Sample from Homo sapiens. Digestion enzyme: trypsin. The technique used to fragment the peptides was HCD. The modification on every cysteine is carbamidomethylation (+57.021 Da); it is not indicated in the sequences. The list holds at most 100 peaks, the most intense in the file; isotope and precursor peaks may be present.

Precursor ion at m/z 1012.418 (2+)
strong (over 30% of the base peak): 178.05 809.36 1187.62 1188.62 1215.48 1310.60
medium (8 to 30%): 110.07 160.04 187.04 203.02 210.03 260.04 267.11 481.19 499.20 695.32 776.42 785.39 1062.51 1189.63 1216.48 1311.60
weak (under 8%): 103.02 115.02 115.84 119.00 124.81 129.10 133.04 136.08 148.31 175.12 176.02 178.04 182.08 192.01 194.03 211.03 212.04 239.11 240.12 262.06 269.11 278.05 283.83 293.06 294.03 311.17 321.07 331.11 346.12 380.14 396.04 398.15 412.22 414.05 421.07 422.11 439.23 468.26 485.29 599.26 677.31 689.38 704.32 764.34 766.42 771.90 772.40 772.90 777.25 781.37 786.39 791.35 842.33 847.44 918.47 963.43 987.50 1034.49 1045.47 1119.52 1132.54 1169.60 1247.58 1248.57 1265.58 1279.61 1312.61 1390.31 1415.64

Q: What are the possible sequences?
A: HEMTPVNPGVGQCCTSSY
Probability: 0.99
Next best: none

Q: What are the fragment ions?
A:
y11 1215.48
b7 809.36
b4 499.20
b10 1062.51
b4-H2O 481.19
imm H 110.07
b2 267.11
b6 695.32
y11 isotope 1216.48
b3-H2O 380.14
b12 1247.58
a2 239.11
b7-H2O 791.35
b3 398.15
int PGVGQ 439.23
int PVN 311.17
imm Y 136.08
y2 269.11
a7 781.37
y1 182.08
b9 963.43
b11 1119.52
y6 777.25
b10-NH3 1045.47
int GQC 346.12
int PGVGQC 599.26
int CCT 422.11
b13^2+ 704.32
b6-H2O 677.31
int TPVN 412.22
imm C(cam) 133.04
a2 isotope 240.12